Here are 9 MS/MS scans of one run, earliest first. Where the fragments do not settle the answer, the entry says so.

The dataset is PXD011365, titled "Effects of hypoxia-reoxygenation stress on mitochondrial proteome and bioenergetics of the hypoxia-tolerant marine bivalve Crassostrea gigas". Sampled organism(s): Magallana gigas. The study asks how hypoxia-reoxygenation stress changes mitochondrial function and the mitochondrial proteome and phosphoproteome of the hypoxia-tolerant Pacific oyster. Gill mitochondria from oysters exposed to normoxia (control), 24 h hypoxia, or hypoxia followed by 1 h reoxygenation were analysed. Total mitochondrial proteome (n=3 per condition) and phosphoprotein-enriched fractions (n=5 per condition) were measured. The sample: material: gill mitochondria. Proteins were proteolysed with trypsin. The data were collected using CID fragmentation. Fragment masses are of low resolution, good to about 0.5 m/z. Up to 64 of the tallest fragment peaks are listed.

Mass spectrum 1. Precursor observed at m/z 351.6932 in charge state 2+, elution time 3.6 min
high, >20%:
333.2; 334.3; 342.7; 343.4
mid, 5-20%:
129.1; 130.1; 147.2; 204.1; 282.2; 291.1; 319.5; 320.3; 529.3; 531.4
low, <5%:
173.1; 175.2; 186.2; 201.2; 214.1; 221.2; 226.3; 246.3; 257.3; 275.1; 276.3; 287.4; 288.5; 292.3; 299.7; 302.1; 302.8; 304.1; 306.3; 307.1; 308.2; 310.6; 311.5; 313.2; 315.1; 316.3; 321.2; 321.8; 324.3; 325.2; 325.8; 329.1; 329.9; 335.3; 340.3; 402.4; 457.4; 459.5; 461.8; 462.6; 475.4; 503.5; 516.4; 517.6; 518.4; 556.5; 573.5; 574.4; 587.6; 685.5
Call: not identified

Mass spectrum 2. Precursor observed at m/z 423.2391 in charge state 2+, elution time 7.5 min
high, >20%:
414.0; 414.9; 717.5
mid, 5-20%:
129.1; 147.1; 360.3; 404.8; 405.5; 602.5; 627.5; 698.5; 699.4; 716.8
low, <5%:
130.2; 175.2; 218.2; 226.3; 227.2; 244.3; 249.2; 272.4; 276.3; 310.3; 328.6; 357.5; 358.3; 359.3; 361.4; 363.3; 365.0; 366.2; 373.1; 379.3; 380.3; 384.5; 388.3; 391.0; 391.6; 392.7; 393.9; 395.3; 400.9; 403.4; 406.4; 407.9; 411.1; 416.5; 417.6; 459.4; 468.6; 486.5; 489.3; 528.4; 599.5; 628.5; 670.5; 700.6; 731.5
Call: KDLEGGVK
Match probability: 0.80
Other contenders: none of these [0.20]
Annotated peaks: 414.0 = parent-18^2; 717.5 = y7; 602.5 = y6; 129.1 = y1-18; 147.1 = y1; 360.3 = y4; 227.2 = b2-17; 359.3 = y7^2; 226.3 = b2-18; 489.3 = y5; 361.4 = y4 13C

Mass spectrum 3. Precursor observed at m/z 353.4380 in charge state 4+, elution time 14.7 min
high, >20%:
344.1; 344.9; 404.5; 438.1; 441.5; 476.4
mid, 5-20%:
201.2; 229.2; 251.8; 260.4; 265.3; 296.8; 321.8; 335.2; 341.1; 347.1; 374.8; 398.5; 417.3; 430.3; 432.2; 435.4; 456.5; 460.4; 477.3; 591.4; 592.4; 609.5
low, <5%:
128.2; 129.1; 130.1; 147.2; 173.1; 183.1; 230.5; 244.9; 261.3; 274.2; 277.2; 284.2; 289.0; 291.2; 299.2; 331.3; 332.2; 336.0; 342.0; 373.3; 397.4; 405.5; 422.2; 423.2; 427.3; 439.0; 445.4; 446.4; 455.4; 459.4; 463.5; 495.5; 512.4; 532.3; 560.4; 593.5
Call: EAM[Oxidation]GFGISVKVEK
Match probability: 0.65
Other contenders: none of these [0.35]
Annotated peaks: 404.5 = y11^3; 201.2 = b2; 173.1 = a2; 147.2 = y1

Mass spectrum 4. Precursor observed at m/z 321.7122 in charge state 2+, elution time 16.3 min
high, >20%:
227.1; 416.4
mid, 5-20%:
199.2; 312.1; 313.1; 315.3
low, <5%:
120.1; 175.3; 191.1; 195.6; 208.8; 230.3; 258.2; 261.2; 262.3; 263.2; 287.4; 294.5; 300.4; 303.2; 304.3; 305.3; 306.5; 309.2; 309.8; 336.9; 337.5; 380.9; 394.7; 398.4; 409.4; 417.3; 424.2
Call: unassigned

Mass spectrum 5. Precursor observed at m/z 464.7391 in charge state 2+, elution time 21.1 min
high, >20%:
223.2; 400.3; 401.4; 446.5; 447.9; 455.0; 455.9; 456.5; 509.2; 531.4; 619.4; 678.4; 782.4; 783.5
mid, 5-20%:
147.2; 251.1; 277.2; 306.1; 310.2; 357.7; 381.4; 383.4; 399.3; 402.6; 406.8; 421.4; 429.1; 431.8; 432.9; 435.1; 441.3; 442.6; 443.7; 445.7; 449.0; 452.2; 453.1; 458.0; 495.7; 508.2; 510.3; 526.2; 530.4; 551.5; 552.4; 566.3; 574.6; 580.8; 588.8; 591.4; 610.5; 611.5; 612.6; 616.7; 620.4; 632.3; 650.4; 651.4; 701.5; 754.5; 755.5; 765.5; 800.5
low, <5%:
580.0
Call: no confident match

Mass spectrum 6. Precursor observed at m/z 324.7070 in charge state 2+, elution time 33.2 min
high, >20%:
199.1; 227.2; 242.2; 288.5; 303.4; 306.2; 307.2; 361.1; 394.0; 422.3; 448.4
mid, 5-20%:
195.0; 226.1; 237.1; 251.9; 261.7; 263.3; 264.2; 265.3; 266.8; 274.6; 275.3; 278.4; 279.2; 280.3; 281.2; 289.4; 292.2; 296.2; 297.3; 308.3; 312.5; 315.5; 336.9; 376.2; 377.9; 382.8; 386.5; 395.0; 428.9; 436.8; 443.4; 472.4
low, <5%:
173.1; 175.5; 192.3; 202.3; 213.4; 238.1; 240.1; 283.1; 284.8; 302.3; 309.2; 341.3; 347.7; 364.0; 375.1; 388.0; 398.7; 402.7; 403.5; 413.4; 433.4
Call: no reliable match

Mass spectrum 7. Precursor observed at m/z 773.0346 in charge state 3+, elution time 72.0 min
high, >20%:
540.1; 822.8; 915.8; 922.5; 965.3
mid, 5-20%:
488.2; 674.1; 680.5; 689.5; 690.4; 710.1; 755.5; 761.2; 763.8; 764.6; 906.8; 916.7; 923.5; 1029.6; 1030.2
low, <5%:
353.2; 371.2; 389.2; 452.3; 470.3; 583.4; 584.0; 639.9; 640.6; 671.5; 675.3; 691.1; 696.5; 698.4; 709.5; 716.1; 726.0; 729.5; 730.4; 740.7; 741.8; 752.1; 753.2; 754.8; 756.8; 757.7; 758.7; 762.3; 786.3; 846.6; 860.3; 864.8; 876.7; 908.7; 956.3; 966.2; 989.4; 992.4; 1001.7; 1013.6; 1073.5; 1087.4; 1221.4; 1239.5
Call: unknown

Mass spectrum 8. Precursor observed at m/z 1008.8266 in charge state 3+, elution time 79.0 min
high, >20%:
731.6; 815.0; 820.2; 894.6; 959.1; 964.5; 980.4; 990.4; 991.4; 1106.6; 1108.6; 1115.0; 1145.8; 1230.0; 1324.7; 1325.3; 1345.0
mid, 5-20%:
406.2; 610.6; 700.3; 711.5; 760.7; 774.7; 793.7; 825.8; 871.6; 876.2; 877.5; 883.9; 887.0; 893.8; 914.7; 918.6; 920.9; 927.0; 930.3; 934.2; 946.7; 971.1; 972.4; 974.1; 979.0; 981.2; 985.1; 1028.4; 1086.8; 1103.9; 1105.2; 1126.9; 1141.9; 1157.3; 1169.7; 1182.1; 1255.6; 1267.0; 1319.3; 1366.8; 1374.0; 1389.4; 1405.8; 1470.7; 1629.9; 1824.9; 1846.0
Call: unknown

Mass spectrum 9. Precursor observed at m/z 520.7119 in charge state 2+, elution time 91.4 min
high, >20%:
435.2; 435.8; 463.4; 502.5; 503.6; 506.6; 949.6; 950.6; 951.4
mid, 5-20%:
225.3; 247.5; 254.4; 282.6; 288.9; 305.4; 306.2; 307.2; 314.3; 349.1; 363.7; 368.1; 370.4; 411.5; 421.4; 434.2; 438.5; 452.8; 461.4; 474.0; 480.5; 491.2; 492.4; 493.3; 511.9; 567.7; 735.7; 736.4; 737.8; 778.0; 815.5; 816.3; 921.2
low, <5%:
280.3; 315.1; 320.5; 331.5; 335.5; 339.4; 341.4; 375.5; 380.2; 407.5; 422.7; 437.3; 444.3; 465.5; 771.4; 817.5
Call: no confident match